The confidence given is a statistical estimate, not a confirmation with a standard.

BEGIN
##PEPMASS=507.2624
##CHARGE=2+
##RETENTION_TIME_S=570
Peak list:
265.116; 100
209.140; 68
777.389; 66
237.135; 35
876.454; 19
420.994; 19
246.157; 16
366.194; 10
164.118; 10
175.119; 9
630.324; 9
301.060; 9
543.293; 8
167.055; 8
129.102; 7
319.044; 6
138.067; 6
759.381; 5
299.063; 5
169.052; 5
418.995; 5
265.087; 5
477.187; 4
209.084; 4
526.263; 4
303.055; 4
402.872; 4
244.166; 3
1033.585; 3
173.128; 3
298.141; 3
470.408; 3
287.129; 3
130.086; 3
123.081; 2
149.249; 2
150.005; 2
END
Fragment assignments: [(175.119, "y1"), (209.140, "a2"), (237.135, "b2"), (246.157, "y2"), (298.141, "int(PAE)"), (366.194, "b3-H2O"), (526.263, "y5-NH3"), (543.293, "y5"), (630.324, "y6"), (759.381, "y7-H2O"), (777.389, "y7"), (876.454, "y8")]
Sequence: HVFSPAEAR
Estimated probability: 99%
Modified residues: none
Calculated mass: 1012.5090 Da
Cleavages seen: 6 of 8
Protein's organism: Candidatus Brocadia
Precursor neutral mass: 1012.510 Da
Order taken from the database: P5-E7

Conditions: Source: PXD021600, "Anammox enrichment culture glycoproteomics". Organisms in this study: Candidatus Kuenenia stuttgartensis and Candidatus Brocadia sapporoensis. Conditions of this sample: material: enrichment culture biomass. Proteins were proteolysed with trypsin. Measured on Q Exactive (HCD).